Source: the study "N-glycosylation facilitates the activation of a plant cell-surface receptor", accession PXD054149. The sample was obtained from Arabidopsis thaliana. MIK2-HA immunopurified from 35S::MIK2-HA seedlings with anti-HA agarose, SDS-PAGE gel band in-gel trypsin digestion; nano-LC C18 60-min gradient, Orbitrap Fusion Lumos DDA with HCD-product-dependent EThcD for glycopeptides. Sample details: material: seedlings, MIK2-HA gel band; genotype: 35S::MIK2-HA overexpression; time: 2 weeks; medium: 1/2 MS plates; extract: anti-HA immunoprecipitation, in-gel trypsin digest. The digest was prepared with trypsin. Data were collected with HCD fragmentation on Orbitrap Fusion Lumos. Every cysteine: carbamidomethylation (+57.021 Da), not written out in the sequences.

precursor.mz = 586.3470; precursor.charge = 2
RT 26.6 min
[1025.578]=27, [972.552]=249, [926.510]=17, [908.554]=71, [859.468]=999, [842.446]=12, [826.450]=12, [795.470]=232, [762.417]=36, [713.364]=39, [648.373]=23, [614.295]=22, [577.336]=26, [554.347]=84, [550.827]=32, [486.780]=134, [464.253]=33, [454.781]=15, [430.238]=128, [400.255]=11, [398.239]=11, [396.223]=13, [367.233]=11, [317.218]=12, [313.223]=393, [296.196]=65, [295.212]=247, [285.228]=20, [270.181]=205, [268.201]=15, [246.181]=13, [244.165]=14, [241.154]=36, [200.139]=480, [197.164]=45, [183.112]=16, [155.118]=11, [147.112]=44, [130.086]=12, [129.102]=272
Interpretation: AKLPNAIM[Oxidation]AVK
Probability: 99%
PTMs: oxidation on M8
Formula: C52H94N14O14S
Theoretical neutral mass: 1170.6795 Da
Precursor error: -0.0 ppm
Intensity explained: 91%
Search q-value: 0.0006
Precursor neutral mass: 1170.679 Da
Assignments:
- 859.47: y8
- 200.14: b2
- 313.22: b3
- 129.10: y1-H2O
- 972.55: y9
- 295.21: b3-H2O
- 795.47: y8-CH4SO
- 486.78: y9(2+)
- 430.24: y8(2+)
- 554.35: precursor-CH4SO(2+)
- 908.55: y9-CH4SO
- 296.20: b3-NH3
- 147.11: y1
- 762.42: y7
- 464.25: y4
- 550.83: y10(2+)
- 1025.58: b10
- 577.34: y5
- 648.37: y6
- 614.30: PNAIM[Oxidation]A internal
- 285.23: a3
- 926.51: b9
- 183.11: b2-NH3
- 454.78: y9-CH4SO(2+)
- 396.22: LPNA internal
- 246.18: y2
- 130.09: y1-NH3
- 842.45: y8-NH3
- 317.22: y3
- 398.24: y8-CH4SO(2+)
- 400.26: y4-CH4SO